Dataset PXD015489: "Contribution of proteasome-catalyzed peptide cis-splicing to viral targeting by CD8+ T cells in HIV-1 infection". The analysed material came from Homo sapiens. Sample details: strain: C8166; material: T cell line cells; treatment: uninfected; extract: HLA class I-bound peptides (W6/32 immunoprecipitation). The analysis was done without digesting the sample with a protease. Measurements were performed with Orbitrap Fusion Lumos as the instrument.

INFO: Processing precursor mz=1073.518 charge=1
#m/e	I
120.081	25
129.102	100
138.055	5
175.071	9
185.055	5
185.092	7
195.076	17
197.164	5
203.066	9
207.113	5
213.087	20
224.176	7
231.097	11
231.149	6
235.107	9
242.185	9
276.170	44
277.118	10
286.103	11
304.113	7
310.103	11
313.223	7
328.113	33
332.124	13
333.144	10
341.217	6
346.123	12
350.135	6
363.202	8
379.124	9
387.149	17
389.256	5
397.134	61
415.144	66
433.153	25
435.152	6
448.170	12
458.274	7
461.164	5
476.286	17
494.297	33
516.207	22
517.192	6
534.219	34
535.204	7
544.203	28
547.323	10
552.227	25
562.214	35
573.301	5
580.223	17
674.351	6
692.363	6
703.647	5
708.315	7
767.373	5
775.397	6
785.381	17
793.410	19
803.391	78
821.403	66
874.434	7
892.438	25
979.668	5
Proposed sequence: ETDSFKLAY (prob. 99%)
Modifications: none; Chemical formula: C49H72N10O17; Backbone bonds with an ion: 7 of 8; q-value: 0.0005; Protein: Synergin gamma (SYNRG, Q9UMZ2); Organism: Homo sapiens; Observed mass: 1072.511 Da
Annotation:
m/z 120.081: immonium F
m/z 231.097: b2
m/z 235.107: y2-H2O
m/z 286.103: int TDS-H2O
m/z 304.113: int TDS
m/z 313.223: int KLA
m/z 332.124: int DSF-H2O
m/z 346.123: b3
m/z 350.135: int DSF
m/z 363.202: int SFK
m/z 389.256: int FKL
m/z 415.144: b4-H2O
m/z 433.153: b4
m/z 476.286: y4-H2O
m/z 494.297: y4
m/z 552.227: a5
m/z 562.214: b5-H2O
m/z 580.223: b5
m/z 708.315: b6
m/z 793.410: a7
m/z 803.391: b7-H2O
m/z 821.403: b7
m/z 874.434: b8-H2O
m/z 892.438: b8